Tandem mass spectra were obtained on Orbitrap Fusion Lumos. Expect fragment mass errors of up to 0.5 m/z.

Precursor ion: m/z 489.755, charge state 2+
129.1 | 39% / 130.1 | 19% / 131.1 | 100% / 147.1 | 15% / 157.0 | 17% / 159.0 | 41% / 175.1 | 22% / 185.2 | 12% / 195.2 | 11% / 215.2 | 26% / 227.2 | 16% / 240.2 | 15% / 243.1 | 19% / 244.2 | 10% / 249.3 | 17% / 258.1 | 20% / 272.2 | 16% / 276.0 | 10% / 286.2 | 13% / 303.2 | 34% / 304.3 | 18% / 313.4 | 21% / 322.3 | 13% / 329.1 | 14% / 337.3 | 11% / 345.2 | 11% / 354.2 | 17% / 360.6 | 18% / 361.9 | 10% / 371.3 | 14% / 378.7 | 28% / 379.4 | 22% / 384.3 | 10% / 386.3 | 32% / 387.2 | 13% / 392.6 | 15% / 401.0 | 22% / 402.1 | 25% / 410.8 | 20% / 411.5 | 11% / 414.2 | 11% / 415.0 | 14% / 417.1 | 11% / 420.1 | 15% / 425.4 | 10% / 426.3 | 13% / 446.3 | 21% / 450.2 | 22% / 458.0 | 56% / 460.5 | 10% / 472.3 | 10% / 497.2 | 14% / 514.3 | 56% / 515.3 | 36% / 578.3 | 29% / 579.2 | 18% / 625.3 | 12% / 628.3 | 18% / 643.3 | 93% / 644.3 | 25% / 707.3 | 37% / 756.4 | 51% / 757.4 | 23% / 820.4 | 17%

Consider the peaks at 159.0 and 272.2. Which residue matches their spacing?
A difference of 113.2 is observed; it matches leucine or isoleucine (L/I), residue mass 113.1.

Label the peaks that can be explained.
  147.1 y1
  303.2 y2
  450.2 y3
  578.3 y4
  707.3 y5
  354.2 y5^2+
  820.4 y6
  410.8 y6^2+
  446.3 y7^2+
  159.0 b2
  272.2 b3
  129.1 y1-18
  286.2 y2-17
  131.1 a2

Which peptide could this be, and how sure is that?
1) SALEQM(ox)RK, 99%

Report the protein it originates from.
Cytoplasmic dynein 1 heavy chain 1 (Dync1h1, Q9JHU4), residues 58 to 65.

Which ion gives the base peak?
The peak at m/z 131.1 is a2: the first 2 residues (SA), charge 1+, minus CO.